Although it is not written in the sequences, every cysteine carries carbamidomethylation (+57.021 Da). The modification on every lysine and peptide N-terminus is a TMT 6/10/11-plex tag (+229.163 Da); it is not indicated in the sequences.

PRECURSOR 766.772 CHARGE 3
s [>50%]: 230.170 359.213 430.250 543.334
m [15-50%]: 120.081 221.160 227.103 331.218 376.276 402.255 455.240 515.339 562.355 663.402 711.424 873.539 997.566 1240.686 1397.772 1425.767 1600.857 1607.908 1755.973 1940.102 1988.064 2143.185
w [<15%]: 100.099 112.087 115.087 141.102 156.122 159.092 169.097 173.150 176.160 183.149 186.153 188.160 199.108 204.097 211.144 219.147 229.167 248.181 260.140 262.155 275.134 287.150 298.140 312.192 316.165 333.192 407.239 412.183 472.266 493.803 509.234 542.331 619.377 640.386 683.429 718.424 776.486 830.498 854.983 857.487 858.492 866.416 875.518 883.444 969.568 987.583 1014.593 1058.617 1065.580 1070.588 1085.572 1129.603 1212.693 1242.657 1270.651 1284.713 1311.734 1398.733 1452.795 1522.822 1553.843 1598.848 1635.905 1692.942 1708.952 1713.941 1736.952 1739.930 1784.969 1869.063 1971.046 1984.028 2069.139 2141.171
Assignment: EALPAFRPEANPLTWK (high, 99%)
Matched intensity: 73%
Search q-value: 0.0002
Protein: Alpha-aminoadipic semialdehyde synthase, mitochondrial (AASS, Q9UDR5)
Residues: 746-761
Protein's organism: Homo sapiens
Measured neutral mass: 2297.294 Da
Peak identities: 543.334 = b3, 430.250 = b2, 230.170 = intact tag, 359.213 = b1, 376.276 = y1, 873.539 = y5, 663.402 = y3, 711.424 = b5, 562.355 = y2, 1425.767 = b11, 997.566 = b7-NH3, 331.218 = a1, 1755.973 = y13, 515.339 = a3, 402.255 = a2, 1607.908 = a13, 1397.772 = a11, 120.081 = immonium F, 227.103 = internal PE, 1940.102 = y15, 1240.686 = b9, 1284.713 = y9, 1014.593 = b7, 1212.693 = a9, 169.097 = internal PA, 159.092 = immonium W, 858.492 = b6, 1522.822 = b12, 298.140 = internal PEA, 776.486 = y4, 412.183 = internal PEAN, 183.149 = internal LP-CO, 1635.905 = b13, 987.583 = y6, 199.108 = internal PE-CO, 1058.617 = y7, 640.386 = b4, 1736.952 = b14, 830.498 = a6, 211.144 = internal LP, 1708.952 = a14, 472.266 = internal PAFR, 312.192 = internal PLT, 316.165 = internal PAF, 683.429 = a5, 141.102 = internal PA-CO, 969.568 = y6-H2O, 112.087 = immonium R-NH3, 1869.063 = y14, 509.234 = internal PEANP, 1311.734 = b10

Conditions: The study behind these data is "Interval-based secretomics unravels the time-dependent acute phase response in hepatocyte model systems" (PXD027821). Organism of origin: Homo sapiens. The proteins had been digested by trypsin. Measurements were performed with Q Exactive as the instrument.